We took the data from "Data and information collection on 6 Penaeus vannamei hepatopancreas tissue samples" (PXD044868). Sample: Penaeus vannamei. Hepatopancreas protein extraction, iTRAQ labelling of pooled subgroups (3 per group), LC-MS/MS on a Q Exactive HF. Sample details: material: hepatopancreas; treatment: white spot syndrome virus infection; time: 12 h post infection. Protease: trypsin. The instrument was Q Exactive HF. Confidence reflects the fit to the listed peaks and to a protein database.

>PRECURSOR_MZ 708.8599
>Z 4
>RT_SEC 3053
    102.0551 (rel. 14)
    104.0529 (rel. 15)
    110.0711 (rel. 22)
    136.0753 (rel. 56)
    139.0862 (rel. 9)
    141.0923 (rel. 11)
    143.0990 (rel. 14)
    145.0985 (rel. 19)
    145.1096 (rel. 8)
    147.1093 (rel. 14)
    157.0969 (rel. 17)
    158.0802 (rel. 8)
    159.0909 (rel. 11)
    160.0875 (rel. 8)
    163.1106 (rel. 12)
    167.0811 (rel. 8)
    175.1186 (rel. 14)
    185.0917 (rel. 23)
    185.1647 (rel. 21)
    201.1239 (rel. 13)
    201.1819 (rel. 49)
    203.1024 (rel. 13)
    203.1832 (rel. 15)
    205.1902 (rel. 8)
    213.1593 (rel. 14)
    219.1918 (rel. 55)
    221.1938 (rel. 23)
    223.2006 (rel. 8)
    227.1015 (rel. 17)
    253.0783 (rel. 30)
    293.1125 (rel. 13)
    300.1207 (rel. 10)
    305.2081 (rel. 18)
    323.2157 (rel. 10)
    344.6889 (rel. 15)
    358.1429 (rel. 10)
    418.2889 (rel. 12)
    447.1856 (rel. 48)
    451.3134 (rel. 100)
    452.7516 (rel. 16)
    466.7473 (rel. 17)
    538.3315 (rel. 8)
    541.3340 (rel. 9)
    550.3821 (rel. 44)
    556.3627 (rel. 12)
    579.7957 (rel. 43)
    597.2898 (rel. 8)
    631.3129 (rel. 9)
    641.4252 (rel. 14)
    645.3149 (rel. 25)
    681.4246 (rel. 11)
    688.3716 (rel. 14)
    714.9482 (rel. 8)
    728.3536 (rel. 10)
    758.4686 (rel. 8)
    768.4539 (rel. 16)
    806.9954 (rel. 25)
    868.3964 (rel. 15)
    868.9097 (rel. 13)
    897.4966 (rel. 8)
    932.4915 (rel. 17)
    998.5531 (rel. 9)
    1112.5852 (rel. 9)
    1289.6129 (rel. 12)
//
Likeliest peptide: [iTRAQ8plex]-HVM[Oxidation]PFPEMPSFDVTESMVK[iTRAQ8plex] - 0.99
Elemental formula: C113[13C]14H198N28[15N]2O36S3 | Monoisotopic mass: 2831.4158 Da | Precursor error: -1.9 ppm | Explained intensity: 42% | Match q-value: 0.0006 | Protein: Angiotensin-converting enzyme (C7M84_002895, A0A3R7PPB7) | Protein's organism: Penaeus vannamei | Observed mass: 2831.410 Da | Stretches of unproven order: H1-V2, P4-F5, P6-E7, P9-D12
Annotated peaks:
mz,ion
451.3134,y1
550.3821,y2
681.4246,y3
768.4539,y4
897.4966,y5
998.5531,y6
541.3340,b2
688.3716,b3
344.6889,b3(2+)
932.4915,b5
466.7473,b5(2+)
579.7957,b7(2+)
1289.6129,b8
645.3149,b8(2+)
868.3964,b12(2+)
728.3536,b10-H2O(2+)
358.1429,internal PEM
447.1856,internal PSFD
102.0551,E immonium
104.0529,M immonium
110.0711,H immonium
305.2081,tag ion